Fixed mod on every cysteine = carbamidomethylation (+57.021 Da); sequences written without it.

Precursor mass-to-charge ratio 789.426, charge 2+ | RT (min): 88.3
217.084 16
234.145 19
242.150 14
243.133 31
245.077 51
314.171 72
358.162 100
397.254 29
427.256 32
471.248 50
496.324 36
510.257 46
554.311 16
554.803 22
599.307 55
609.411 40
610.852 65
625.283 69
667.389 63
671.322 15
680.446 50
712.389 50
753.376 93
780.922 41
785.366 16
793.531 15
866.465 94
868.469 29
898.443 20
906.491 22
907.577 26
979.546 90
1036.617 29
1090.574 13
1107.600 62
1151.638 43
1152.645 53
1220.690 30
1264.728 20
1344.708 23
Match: DEILQLIKDFESK - near certain
Modified residues: none; Molecular formula: C71H116N16O24; Calculated mass: 1576.8348 Da; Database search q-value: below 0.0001
Ions assigned:
b(3)	358.162
y(7)	866.465
y(6)	753.376
y(8)	979.546
y(5)	625.283
y(10)^2+	610.852
y(11)^2+	667.389
y(9)	1107.600
b(5)	599.307
b(2)	245.077
b(6)	712.389
b(4)	471.248
y(4)	510.257
p-17^2+	780.922
int. EI	243.133
y(10)	1220.690
b(11)	1344.708
y(2)	234.145
a(2)	217.084
y(9)^2+	554.311
int. LQ	242.150
y(9)-17	1090.574

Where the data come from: Sampled organism(s): Adineta vaga. The proteins underwent trypsin digestion. Run on timsTOF Pro.